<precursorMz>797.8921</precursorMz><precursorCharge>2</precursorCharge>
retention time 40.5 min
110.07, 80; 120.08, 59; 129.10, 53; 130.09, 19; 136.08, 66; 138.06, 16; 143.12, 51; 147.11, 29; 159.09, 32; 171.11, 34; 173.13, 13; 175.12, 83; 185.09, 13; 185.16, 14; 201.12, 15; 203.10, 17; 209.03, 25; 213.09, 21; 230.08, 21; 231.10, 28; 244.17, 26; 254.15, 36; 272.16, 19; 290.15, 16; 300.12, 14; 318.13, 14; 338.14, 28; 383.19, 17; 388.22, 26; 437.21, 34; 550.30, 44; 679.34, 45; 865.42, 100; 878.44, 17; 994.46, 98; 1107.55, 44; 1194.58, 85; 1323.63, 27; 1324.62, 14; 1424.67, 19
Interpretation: GLTESLEWEIFDR (firm)
Calculated mass: 1593.7675 Da | Precursor error: +1.4 ppm | Share of listed intensity explained: 70% | Cleavages seen: 11 of 12 | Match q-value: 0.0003 | Measured neutral mass: 1593.770 Da | Residues whose order the peaks leave open: G1-L2
Fragment annotation:
110.07, 80 (unknown); 120.08, 59 (immonium F); 129.10, 53 (unknown); 130.09, 19 (unknown); 136.08, 66 (unknown); 138.06, 16 (unknown); 143.12, 51 (a2+); 147.11, 29 (unknown); 159.09, 32 (immonium W); 171.11, 34 (b2+); 173.13, 13 (SL-CO internal); 175.12, 83 (y1+); 185.09, 13 (unknown); 185.16, 14 (unknown); 201.12, 15 (SL internal); 203.10, 17 (TE-CO internal); 209.03, 25 (unknown); 213.09, 21 (TE-H2O internal); 230.08, 21 (unknown); 231.10, 28 (TE internal); 244.17, 26 (a3+); 254.15, 36 (b3-H2O+); 272.16, 19 (b3+); 290.15, 16 (y2+); 300.12, 14 (TES-H2O internal); 318.13, 14 (TES internal); 338.14, 28 (unknown); 383.19, 17 (b4-H2O+); 388.22, 26 (unknown); 437.21, 34 (y3+); 550.30, 44 (y4+); 679.34, 45 (y5+); 865.42, 100 (y6+); 878.44, 17 (unknown); 994.46, 98 (y7+); 1107.55, 44 (y8+); 1194.58, 85 (y9+); 1323.63, 27 (y10+); 1324.62, 14 (unknown); 1424.67, 19 (y11+)

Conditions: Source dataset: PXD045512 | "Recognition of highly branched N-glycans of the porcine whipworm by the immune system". Biological source: Trichuris suis. The digesting enzyme was trypsin. Measured on Q Exactive.